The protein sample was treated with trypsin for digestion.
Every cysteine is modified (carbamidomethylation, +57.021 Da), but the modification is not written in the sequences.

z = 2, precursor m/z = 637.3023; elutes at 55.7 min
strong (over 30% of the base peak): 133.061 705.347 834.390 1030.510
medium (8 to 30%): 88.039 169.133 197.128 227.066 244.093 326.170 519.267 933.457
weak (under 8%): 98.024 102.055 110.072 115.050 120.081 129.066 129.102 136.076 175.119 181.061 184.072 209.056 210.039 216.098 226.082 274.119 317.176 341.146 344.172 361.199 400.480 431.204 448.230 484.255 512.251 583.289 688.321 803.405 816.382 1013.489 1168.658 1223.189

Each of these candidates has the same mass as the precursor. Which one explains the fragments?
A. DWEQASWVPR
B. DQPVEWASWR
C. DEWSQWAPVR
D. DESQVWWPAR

Candidate B: DQPVEWASWR. The number of matched b and y ions is 1 for A, 10 for B, 1 for C and 1 for D.

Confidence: 99%
Peaks accounted for:
y1 +R 175.119
y2 +W 361.199
y3 +S 448.230
y4 +A 519.267
y5 +W 705.347
y6 +E 834.390
y7 +V 933.457
y8 +P 1030.510
b2 +DQ 244.093
b3 +P 341.146
y2-17 344.172
y3-17 431.204
y5-17 688.321
y6-18 816.382
y8-17 1013.489
b2-18 226.082
b2-17 227.066
a1 88.039
a2 216.098
PV-28 internal 169.133
PV internal 197.128
SW internal 274.119
PVE internal 326.170
PVEW internal 512.251
PVEWA internal 583.289
imm E 102.055